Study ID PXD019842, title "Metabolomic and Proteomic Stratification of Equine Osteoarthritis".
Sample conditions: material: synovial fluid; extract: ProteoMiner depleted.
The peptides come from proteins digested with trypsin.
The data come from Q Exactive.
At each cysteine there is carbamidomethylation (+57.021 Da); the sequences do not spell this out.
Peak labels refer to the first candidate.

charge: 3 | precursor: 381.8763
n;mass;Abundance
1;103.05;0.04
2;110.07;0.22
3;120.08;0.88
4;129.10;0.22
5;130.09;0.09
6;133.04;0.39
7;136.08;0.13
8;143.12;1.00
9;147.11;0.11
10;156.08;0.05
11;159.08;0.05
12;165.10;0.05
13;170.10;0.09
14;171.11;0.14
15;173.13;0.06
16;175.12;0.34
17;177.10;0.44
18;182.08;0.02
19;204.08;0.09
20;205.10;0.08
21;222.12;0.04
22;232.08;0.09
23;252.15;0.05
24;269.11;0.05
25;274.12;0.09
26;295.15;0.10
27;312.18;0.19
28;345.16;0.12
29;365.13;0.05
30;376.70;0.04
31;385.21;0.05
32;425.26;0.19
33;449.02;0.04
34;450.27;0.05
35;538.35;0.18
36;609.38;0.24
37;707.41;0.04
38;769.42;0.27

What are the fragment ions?
175.12 [y(1)], 312.18 [y(2)], 425.26 [y(3)], 538.35 [y(4)], 609.38 [y(5)], 769.42 [y(6)], 385.21 [y(6)²⁺], 171.11 [b(2)], 295.15 [y(2)-NH3], 376.70 [y(6)-NH3²⁺], 143.12 [a(2)], 177.10 [int(GF-CO)], 204.08 [int(CA-CO)], 205.10 [int(GF)], 232.08 [int(CA)], 345.16 [int(CAL)], 365.13 [int(GFC)], 110.07 [imm. H], 120.08 [imm. F], 133.04 [imm. C(cam)]

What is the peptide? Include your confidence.
GLGFCALIHR
Match confidence: 0.99

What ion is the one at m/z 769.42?
That peak, m/z 769.42, is y(6): the last 6 residues (CALIHR), charge 1+.

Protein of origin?
Actinin alpha 1 (ACTN1, A0A3Q2I0A5), residues 176 to 185.

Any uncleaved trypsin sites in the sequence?
It has none.